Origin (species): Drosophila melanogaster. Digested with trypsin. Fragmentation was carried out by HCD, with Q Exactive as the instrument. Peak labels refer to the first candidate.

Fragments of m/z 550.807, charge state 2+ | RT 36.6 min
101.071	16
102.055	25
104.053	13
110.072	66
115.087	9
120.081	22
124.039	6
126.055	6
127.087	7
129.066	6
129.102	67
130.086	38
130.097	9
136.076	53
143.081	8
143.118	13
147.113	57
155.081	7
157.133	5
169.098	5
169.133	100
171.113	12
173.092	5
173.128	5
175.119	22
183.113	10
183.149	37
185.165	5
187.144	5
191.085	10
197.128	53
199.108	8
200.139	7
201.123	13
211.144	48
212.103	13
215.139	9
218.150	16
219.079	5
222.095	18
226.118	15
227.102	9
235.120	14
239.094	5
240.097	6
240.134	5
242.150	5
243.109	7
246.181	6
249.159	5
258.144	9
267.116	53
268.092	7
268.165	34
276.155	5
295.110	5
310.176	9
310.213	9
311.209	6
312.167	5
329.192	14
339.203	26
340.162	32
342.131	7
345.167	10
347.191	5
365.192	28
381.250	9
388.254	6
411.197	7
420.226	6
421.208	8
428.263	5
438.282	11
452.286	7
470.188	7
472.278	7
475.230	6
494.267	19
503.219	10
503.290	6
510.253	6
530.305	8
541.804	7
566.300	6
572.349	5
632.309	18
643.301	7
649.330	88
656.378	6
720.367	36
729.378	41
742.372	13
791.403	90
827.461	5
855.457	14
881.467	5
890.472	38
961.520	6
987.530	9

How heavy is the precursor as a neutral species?
Using (m/z − 1.00728) × 2, the mass is 1099.599 Da.

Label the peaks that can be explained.
147.113 y_1 +K
310.176 y_2 +Y
649.330 y_5 +PNQ
720.367 y_6 +A
791.403 y_7 +A
890.472 y_8 +V
987.530 y_9 +P
494.267 y_9^2
211.144 b_2 +LP
310.213 b_3 +V
381.250 b_4 +A
452.286 b_5 +A
129.102 y_1-H2O
130.086 y_1-NH3
420.226 y_3-H2O
421.208 y_3-NH3
632.309 y_5-NH3
183.149 a_2
541.804 precursor-H2O^2
240.134 internal AAP
242.150 internal VAA
268.165 internal PVA
339.203 internal PVAA
340.162 internal PNQ
411.197 internal APNQ
101.071 imm. Q
136.076 imm. Y

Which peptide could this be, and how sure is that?
LPVAAPNQYK, 99%